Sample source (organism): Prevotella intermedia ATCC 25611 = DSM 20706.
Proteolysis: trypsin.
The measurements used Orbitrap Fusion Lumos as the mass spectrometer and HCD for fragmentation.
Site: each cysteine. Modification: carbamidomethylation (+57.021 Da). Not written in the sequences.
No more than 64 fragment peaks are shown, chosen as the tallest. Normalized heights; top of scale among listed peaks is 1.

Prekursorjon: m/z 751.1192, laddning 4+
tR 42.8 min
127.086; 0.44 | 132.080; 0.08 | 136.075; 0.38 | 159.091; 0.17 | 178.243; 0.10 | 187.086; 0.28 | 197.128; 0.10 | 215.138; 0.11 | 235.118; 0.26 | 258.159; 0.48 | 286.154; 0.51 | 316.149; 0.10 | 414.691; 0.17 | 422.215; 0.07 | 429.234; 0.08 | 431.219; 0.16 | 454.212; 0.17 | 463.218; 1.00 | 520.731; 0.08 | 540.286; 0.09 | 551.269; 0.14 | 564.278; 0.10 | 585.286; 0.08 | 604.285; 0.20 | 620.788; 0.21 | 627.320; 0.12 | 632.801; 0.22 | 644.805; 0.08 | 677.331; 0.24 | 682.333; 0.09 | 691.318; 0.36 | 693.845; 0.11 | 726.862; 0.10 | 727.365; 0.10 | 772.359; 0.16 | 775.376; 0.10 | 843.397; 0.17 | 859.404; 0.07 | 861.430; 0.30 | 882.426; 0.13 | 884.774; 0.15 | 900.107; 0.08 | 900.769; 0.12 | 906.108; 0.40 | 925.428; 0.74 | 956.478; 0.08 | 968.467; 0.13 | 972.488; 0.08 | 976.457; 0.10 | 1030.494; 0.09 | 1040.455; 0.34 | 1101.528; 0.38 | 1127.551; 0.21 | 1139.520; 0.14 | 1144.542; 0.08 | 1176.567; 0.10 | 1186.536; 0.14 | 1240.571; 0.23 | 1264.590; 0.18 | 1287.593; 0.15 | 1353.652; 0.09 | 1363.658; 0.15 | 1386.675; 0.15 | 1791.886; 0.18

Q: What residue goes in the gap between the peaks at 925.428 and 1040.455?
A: The residue matching the gap of 115.027 is aspartate (D), residue mass 115.027.

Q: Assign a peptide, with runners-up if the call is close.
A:
- VWAGNARPEYLEYVITVDPHSPNM(ox)AR (0.99)

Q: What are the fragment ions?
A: imm. Y 136.075 | imm. W 159.091 | int(IT-H2O) 197.128 | int(IT) 215.138 | int(PH) 235.118 | a_2 258.159 | b_2 286.154 | int(TVD) 316.149 | y_7++ 414.691 | int(ITVD) 429.234 | y_8-CH4SO++ 431.219 | y_8-H2O++ 454.212 | y_8++ 463.218 | y_9++ 520.731 | y_5-CH4SO 540.286 | y_5 604.285 | y_11++ 620.788 | y_6-CH4SO 627.320 | y_12++ 677.331 | y_6 691.318 | b_12++ 693.845 | y_13++ 726.862 | y_13++ iso1 727.365 | b_13++ 775.376 | y_8-CH4SO 861.430 | y_23+++ 882.426 | y_24+++ 906.108 | y_8 925.428 | y_9-CH4SO 976.457 | y_9 1040.455 | y_10 1139.520 | b_10 1144.542 | y_11-CH4SO 1176.567 | y_11 1240.571 | y_12 1353.652 | b_12 1386.675

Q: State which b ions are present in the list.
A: b2, b10, b12 and b13.